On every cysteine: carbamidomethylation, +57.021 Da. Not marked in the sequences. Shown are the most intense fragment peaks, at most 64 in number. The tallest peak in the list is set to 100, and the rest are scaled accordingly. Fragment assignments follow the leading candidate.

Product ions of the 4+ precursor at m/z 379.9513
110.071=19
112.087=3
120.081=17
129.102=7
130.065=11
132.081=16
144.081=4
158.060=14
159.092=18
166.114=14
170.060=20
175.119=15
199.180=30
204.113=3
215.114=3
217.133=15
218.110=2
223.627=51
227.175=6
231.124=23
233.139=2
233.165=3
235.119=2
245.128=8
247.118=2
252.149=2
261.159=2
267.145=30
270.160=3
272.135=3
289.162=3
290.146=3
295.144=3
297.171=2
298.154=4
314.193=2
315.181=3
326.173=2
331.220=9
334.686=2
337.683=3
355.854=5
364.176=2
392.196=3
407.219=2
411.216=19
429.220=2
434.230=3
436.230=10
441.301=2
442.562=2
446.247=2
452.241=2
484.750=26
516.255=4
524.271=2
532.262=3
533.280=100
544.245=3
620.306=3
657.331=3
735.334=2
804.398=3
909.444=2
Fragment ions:
110.071 imm. H
112.087 imm. R-NH3
120.081 imm. F
159.092 imm. W
166.114 y2²⁺
175.119 y1
215.114 y3-NH3²⁺
217.133 int. PF-CO
218.110 b3-NH3²⁺
223.627 y3²⁺
233.165 int. FL-CO
235.119 int. HP
245.128 int. PF
261.159 int. FL
272.135 y4-H2O²⁺
295.144 int. FF
297.171 b2-H2O
298.154 b2-NH3
314.193 y2-NH3
315.181 b2
331.220 y2
337.683 y5²⁺
355.854 y8³⁺
392.196 int. PFF
411.216 y6²⁺
429.220 y3-NH3
434.230 b3-H2O
446.247 y3
452.241 b3
484.750 y7²⁺
524.271 y8-H2O²⁺
532.262 b4-NH3
533.280 y8²⁺
544.245 y4-NH3
620.306 int. PFFLD
657.331 y5-NH3
735.334 int. PFFLDD
804.398 y6-NH3
Peptide: WKHPFFLDDRR
Certainty: 98%
Modified residues: none
Theoretical neutral mass: 1515.7735 Da
Measured neutral mass: 1515.776 Da
Stretches of unproven order: W1-K2, L7-D8

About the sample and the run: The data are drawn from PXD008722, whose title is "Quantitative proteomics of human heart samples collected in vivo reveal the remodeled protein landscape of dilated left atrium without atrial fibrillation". This sample is of Homo sapiens origin. Sample details: material: right atrium biopsy; clinical group: mitral valve regurgitation; fraction: 6. The protease here was trypsin. Run on Q Exactive, fragmented with HCD.